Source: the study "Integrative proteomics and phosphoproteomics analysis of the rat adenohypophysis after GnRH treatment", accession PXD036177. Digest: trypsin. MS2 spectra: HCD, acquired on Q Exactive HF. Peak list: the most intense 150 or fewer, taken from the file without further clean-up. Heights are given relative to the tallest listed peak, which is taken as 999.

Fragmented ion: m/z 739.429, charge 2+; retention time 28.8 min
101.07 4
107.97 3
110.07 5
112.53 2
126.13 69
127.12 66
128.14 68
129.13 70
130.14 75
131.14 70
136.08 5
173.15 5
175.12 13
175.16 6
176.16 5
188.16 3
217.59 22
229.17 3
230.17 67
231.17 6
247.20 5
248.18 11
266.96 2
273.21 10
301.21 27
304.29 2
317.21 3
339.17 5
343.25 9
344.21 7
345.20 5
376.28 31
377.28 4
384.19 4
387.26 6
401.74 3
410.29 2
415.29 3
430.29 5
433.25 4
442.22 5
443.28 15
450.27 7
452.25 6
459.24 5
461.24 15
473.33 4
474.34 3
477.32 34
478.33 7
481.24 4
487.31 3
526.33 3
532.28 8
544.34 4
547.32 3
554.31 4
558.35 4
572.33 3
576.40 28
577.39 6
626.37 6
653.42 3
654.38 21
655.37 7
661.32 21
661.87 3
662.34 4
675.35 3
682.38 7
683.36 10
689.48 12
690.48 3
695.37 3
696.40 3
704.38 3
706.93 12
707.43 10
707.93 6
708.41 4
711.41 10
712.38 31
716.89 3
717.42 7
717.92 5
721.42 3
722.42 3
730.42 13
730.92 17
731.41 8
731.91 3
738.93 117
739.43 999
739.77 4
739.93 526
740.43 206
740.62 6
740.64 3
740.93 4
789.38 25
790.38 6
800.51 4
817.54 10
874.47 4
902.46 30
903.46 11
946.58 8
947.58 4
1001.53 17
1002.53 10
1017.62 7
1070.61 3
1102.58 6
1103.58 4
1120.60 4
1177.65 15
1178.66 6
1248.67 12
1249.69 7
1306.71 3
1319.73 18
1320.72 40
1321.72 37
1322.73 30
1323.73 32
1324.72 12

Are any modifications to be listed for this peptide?
Yes. To report: a TMT 6/10/11-plex tag on the N-terminus, carbamidomethylation on C2 and a TMT 6/10/11-plex tag on K9.

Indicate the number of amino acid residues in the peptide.
A total of 9 residues.

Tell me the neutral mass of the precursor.
(m/z − 1.00728) × 2 = 1476.843 Da.

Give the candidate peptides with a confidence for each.
(tmt)-AC(cam)AEQIVTK(tmt)
Certainty: 0.99

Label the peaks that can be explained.
| m/z | ion |
|---|---|
| 739.43 | parent++ |
| 739.93 | parent++ isotope |
| 740.43 | parent++ 2nd isotope |
| 130.14 | reporter |
| 131.14 | reporter |
| 129.13 | reporter |
| 126.13 | reporter |
| 128.14 | reporter |
| 230.17 | whole tag |
| 127.12 | reporter |
| 477.32 | y2 |
| 376.28 | y1 |
| 902.46 | b6 |
| 576.40 | y3 |
| 301.21 | b1 |
| 789.38 | b5 |
| 661.32 | b4 |
| 730.92 | parent-NH3++ |
| 1001.53 | b7 |
| 461.24 | b2 |
| 1177.65 | y8 |
| 730.42 | parent-H2O++ |
| 689.48 | y4 |
| 903.46 | b6 isotope |
| 273.21 | a1 |
| 817.54 | y5 |
| 1002.53 | b7 isotope |
| 532.28 | b3 |
| 946.58 | y6 |
| 1017.62 | y7 |
| 478.33 | y2 isotope |
| 231.17 | whole tag isotope |
| 1178.66 | y8 isotope |
| 790.38 | b5 isotope |
| 577.39 | y3 isotope |
| 1102.58 | b8 |
| 377.28 | y1 isotope |
| 1103.58 | b8 isotope |
| 947.58 | y6 isotope |
| 433.25 | a2 |
| 740.93 | parent++ 3rd isotope |
| 101.07 | Imm-Q |
| 800.51 | y5-NH3 |
| 874.47 | a6 |
| 690.48 | y4 isotope |

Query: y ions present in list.
y1, y2, y3, y4, y5, y6, y7 and y8.

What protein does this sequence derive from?
Rho guanine nucleotide exchange factor 12 (Arhgef12, Q5BMA6), residues 517 to 525.

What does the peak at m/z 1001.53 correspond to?
m/z 1001.53 is assigned as b7, that is, the first 7 residues (ACAEQIV), charge 1+.